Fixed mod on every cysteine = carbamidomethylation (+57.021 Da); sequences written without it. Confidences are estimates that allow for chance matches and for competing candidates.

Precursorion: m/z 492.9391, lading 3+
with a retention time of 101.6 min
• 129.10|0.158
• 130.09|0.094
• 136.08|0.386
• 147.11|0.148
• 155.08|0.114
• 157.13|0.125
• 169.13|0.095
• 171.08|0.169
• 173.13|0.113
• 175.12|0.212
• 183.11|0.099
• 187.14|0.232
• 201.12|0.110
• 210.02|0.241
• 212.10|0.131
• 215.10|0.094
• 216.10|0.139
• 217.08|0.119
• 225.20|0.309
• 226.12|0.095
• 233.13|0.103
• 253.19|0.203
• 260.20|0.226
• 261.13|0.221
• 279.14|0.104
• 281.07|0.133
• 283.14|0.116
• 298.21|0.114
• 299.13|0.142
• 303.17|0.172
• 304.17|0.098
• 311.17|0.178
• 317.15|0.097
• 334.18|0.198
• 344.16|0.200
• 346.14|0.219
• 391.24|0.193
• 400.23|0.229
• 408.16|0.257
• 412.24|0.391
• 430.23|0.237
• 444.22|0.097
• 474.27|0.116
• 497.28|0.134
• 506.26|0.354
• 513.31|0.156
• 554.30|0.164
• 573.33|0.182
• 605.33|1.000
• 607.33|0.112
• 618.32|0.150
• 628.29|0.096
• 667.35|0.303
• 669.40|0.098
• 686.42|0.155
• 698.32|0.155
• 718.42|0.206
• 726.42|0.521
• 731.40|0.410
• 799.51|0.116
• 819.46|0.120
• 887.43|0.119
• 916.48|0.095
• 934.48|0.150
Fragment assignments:
ion	m/z
y1 +K	147.11
y2 +I	260.20
y3 +M	391.24
y4 +D	506.26
y5 +V	605.33
y6 +I	718.42
y7 +T	819.46
y8 +D	934.48
b2 +IS	201.12
b4 +QT	430.23
y1-H2O	129.10
y1-NH3	130.09
y8-H2O	916.48
b2-H2O	183.11
b3-H2O	311.17
a2	173.13
int SQT-H2O	299.13
int SQT	317.15
int VDM	346.14
Candidate sequences: {"ISQTIDTIVDMIK": 0.99}
Modifications: none
Molecular formula: C64H113N15O22S
Share of listed intensity explained: 33%
Species: Homo sapiens
Neutral mass: 1475.795 Da
Termini: one end was not made by the enzyme
Order not fixed by the main ion series: I1-S2, Q3-T4

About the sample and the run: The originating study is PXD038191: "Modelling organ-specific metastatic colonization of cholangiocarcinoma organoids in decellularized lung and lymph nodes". The sample material stems from Homo sapiens. Conditions of this sample: material: decellularized lung tissue. The proteins underwent trypsin digestion. MS/MS on Orbitrap Fusion Lumos, fragmentation by HCD.